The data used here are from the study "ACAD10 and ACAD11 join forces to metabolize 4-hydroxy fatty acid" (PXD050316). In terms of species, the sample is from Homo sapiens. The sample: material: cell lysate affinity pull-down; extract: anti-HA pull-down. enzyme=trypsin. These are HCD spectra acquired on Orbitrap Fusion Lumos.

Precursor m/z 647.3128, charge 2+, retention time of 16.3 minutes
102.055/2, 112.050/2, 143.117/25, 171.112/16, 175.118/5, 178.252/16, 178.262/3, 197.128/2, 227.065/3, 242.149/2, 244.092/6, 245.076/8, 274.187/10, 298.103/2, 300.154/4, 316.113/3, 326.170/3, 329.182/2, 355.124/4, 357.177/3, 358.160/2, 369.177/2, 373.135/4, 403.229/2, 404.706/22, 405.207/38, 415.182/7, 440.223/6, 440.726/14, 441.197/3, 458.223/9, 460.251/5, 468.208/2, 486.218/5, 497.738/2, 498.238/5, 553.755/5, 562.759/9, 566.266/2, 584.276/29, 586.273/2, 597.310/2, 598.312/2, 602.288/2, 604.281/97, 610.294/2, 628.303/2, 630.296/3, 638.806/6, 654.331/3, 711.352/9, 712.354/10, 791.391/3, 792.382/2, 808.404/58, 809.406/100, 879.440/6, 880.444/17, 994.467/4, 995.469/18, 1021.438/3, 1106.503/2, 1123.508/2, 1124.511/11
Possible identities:
1. GLEDAPGGHGEVR 99%
Modifications: none
Elemental formula: C53H84N18O20
Intensity explained: 33%
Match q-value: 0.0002
Species: Homo sapiens
Termini: one end was not made by the enzyme
Residues the ladder does not order: G1-L2
Assignments: {"y1 +R": 175.118, "y2 +V": 274.187, "y3 +E": 403.229, "y4 +G": 460.251, "y5 +H": 597.310, "y6 +G": 654.331, "y7 +G": 711.352, "y8 +P": 808.404, "y8++": 404.706, "y9 +A": 879.440, "y9++": 440.223, "y10 +D": 994.467, "y10++": 497.738, "y11 +E": 1123.508, "b2 +GL": 171.112, "b3 +E": 300.154, "b4 +D": 415.182, "b5 +A": 486.218, "b5-H2O": 468.208, "a2": 143.117, "a5": 458.223, "internal-EDA-H2O": 298.103, "internal-EDA": 316.113, "internal-LED": 358.160, "imm E": 102.055}